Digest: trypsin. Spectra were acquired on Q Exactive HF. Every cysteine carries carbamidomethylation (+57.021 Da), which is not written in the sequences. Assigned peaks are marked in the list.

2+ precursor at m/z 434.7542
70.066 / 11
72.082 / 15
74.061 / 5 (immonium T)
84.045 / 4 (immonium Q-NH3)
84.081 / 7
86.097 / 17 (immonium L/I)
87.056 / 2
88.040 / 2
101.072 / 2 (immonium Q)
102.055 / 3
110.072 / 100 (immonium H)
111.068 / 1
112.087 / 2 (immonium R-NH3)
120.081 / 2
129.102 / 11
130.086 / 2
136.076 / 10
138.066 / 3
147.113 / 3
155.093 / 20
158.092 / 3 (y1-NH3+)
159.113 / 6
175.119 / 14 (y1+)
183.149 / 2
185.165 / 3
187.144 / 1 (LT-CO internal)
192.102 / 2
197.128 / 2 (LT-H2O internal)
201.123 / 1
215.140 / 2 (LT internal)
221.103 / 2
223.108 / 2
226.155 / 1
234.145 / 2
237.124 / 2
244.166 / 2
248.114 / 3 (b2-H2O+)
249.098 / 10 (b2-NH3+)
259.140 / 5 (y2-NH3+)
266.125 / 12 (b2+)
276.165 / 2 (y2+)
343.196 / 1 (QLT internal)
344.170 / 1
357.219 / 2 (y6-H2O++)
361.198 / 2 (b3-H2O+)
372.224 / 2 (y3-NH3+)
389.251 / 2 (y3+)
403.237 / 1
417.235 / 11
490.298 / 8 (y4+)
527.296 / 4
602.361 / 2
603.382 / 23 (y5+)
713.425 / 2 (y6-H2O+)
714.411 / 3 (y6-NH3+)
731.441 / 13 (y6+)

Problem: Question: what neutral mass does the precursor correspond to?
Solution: The m/z less the proton mass (1.00728), all multiplied by 2, is 867.494 Da.

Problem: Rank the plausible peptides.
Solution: HQLTLTR [99%]

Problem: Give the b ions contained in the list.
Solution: b2.

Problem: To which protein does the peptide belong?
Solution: Uncharacterized protein (LOC100794483, I1M4Y9), residues 653 to 659 (other genes whose proteins hold it: 1).

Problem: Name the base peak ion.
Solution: m/z 110.072, ion immonium H, the immonium ion of histidine.

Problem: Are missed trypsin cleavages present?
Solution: No site was missed.